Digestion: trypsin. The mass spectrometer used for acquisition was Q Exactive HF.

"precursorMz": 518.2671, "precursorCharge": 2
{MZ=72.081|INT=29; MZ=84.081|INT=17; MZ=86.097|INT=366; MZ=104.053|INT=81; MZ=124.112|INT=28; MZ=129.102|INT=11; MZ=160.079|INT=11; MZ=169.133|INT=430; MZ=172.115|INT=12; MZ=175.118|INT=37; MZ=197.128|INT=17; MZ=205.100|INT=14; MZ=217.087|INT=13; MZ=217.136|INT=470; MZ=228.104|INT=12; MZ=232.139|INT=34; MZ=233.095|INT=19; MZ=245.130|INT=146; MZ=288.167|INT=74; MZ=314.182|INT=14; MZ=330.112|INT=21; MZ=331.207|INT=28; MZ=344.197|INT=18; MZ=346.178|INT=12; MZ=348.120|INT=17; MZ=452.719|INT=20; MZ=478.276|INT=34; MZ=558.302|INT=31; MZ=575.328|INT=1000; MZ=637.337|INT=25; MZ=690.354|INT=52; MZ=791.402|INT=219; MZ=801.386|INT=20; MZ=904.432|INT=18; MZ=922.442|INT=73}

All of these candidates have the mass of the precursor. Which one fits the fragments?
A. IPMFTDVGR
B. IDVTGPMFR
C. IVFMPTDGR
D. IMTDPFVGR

Answer: D
Matched b and y ions by option: 4 for A, 2 for B, 3 for C and 11 for D.

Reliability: 0.99
Labelled peaks:
immonium V: 72.081
immonium L/I: 86.097
immonium M: 104.053
y1: 175.118
int. MT-CO: 205.100
a2: 217.136
y2: 232.139
int. MT: 233.095
b2: 245.130
y5++: 288.167
y3-NH3: 314.182
int. MTD-H2O: 330.112
y3: 331.207
int. PFV: 344.197
b3: 346.178
int. MTD: 348.120
y8-H2O++: 452.719
y4: 478.276
y5-NH3: 558.302
y5: 575.328
y6: 690.354
y7: 791.402
y8-H2O: 904.432
y8: 922.442